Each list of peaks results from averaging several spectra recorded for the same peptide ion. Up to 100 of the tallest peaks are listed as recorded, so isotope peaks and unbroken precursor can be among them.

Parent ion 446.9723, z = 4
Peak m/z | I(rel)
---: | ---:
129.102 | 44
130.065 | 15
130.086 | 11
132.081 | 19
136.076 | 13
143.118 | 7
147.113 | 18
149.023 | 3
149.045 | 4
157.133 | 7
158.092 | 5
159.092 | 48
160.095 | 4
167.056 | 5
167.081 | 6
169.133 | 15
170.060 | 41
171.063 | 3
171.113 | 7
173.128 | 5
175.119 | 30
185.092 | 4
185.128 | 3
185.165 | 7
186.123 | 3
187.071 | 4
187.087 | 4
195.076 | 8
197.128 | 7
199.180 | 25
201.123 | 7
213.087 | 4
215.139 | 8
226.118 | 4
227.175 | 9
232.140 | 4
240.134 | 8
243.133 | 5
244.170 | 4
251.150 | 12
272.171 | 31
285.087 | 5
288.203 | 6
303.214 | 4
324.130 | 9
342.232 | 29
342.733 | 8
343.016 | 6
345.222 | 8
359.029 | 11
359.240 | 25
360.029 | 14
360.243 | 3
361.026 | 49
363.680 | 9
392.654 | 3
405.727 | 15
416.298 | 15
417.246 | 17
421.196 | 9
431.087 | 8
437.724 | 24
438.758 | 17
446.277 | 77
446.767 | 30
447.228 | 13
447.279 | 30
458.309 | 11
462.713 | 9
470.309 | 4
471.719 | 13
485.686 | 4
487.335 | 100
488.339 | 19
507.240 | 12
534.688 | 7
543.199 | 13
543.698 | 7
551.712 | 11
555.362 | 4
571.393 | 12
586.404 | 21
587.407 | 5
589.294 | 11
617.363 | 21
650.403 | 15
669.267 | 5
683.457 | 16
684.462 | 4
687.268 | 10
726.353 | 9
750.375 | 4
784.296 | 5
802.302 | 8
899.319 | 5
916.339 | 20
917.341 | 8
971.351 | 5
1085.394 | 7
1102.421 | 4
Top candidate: WN(+0.98)NNRN(+0.98)GEDPVAIRK
Reliability: 0.75
Next best: WN(+0.98)NN(+0.98)RNGEDPVAIRK (confidence 0.10); WN(+0.98)N(+0.98)NRNGEDPVAIRK (confidence 0.10)
Localization is not certain.
Source protein: Succinate dehydrogenase flavoprotein subunit (sdhA, P0AC41)
Protein's organism: Escherichia coli
Peak annotations for the leading candidate: 487.335 is y4, 159.092 is immonium W, 129.102 is y1-18, 342.232 is y6^2, 586.404 is y5, 488.339 is y4 M+1, 147.113 is y1, 683.457 is y6, 416.298 is y3, 543.199 is b9-17^2, 130.086 is y1-17, 551.712 is b9^2, 342.733 is y6^2 M+1, 1085.394 is b9-17, 543.698 is b9-17^2 M+1, 285.087 is b2-17, 587.407 is y5 M+1, 784.296 is b6-17, 470.309 is y4-17, 684.462 is y6 M+1, 303.214 is y2, 1102.421 is b9, 244.170 is y4^2, 160.095 is immonium W M+1, 485.686 is b8-17^2, 392.654 is b6-17^2

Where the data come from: Sample from Escherichia coli. Precursor fragmentation: HCD.